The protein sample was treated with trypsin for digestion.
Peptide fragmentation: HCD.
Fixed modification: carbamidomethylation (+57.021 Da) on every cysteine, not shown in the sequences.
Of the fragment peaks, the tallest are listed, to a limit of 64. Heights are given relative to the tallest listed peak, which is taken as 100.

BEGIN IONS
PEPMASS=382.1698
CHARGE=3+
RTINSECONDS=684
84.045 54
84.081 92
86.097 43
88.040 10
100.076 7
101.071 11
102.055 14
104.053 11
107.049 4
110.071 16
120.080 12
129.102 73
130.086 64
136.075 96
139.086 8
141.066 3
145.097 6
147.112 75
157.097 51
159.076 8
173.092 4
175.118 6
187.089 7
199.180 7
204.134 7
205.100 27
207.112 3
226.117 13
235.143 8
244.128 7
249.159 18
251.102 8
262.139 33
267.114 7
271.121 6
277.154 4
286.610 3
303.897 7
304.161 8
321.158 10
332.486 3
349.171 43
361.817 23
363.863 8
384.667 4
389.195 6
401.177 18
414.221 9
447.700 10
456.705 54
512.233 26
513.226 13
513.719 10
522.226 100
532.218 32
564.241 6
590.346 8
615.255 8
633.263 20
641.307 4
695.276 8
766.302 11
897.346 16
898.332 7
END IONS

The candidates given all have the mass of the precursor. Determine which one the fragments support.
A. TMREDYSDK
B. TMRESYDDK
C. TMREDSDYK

A (TMREDYSDK). Count of matched b and y ions: 8 for A, 6 for B and 6 for C.

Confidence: secure, 99%
Fragment ions:
84.045: E-H2O immonium
84.081: K-NH3 immonium
88.040: D immonium
102.055: E immonium
104.053: M immonium
129.102: y1-H2O
130.086: y1-NH3
136.075: Y immonium
147.112: y1
205.100: a2
244.128: y2-H2O
251.102: int. YS
262.139: y2
349.171: y3
389.195: b3
401.177: int. RED
447.700: y7-H2O++
456.705: y7++
512.233: y4
522.226: y8++
532.218: int. MRED
564.241: int. REDY
615.255: b5-H2O
633.263: b5